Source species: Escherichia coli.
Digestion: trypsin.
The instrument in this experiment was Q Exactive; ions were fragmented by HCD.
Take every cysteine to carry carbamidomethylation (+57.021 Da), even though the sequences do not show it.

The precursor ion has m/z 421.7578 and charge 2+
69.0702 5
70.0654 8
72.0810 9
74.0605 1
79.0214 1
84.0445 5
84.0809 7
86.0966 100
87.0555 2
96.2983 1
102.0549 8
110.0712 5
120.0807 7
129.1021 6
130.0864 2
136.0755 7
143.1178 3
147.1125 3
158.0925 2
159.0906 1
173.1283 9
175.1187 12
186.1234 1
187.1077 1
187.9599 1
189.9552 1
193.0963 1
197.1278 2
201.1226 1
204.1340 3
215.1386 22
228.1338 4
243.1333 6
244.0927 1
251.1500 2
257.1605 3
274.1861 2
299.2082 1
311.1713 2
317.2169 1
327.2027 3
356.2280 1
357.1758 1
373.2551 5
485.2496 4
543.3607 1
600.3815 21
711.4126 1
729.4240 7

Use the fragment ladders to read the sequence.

A neutral mass of 841.501 Da follows from the precursor at m/z 421.7578 with charge 2+.

The y ladder begins at 19.018 (water plus a proton) and is read from the C-terminus:
y1 175.1187: +156.1009 = R
y2 274.1861: +99.0674 = V
y3 373.2551: +99.0690 = V
y5 543.3607: +170.1056 = a mass that would fit A + V, or G + L/I
y6 600.3815: +57.0208 = G
y7 729.4240: +129.0425 = E
End of the y ladder to MH+: 113.08 = L/I

b ladder (N-terminus first), start = proton (1.007):
b2 243.1333: +242.1260 = a mass that would fit E + L/I, or K + N
b? 357.1758: +114.0425 = maybe N, or G + G

b 357.1758 plus y 543.3607 differs from the neutral mass plus two protons by 57.02 = G
b 357.1758 plus y 373.2551 differs from the neutral mass plus two protons by 113.08 = L/I

So the match is IEGGIVVR, and its mass works out to 841.502 Da. The ladders do not distinguish L from I.

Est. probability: 99%
Annotation: 72.0810 = imm. V; 84.0445 = imm. E-H2O; 86.0966 = imm. L/I; 102.0549 = imm. E; 158.0925 = y1-NH3; 175.1187 = y1; 215.1386 = a2; 228.1338 = GGI internal; 243.1333 = b2; 244.0927 = EGG internal; 257.1605 = y2-NH3; 274.1861 = y2; 327.2027 = GGIV internal; 356.2280 = y3-NH3; 357.1758 = b4; 373.2551 = y3; 543.3607 = y5; 600.3815 = y6; 711.4126 = y7-H2O; 729.4240 = y7